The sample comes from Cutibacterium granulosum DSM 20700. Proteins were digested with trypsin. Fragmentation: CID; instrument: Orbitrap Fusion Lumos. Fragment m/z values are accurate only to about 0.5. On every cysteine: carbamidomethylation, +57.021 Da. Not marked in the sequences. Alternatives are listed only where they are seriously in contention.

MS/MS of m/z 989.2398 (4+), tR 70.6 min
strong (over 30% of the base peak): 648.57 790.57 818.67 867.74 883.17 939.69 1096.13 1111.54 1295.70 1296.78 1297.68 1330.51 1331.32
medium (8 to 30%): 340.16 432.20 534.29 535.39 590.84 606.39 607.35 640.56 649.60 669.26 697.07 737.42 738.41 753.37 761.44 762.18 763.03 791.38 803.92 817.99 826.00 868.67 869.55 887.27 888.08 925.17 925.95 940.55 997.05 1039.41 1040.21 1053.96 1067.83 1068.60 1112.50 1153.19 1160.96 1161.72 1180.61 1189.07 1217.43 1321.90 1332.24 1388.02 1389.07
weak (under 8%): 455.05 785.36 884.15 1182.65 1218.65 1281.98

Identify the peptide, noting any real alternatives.
RHLQAMSDQLDPELVDDLLNAPQLTEHDLVDQER
Assignment confidence: high
Close rivals: none

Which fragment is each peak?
{"y(3)": 432.20, "b(9)²⁺": 534.29, "b(10)²⁺": 590.84, "b(5)": 606.39, "b(11)²⁺": 648.57, "b(12)²⁺ or y(18)-H2O³⁺": 697.07, "b(6)": 737.42, "b(13)²⁺": 761.44, "y(13)²⁺": 790.57, "b(14)²⁺": 817.99, "y(14)²⁺": 826.00, "b(15)²⁺ or b(23)³⁺": 867.74, "y(15)²⁺": 883.17, "y(23)³⁺": 887.27, "b(16)²⁺": 925.17, "b(8) or y(16)²⁺": 939.69, "b(18)²⁺": 1039.41, "y(18)²⁺": 1053.96, "y(20)²⁺": 1160.96, "b(10)": 1180.61, "y(21)²⁺": 1217.43, "y(22)²⁺": 1281.98, "b(11)": 1295.70, "b(11) M+1": 1296.78, "y(23)²⁺": 1330.51, "y(24)²⁺": 1388.02}

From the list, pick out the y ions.
y3, y13, y14, y15, y18, y20, y21, y22, y23 and y24.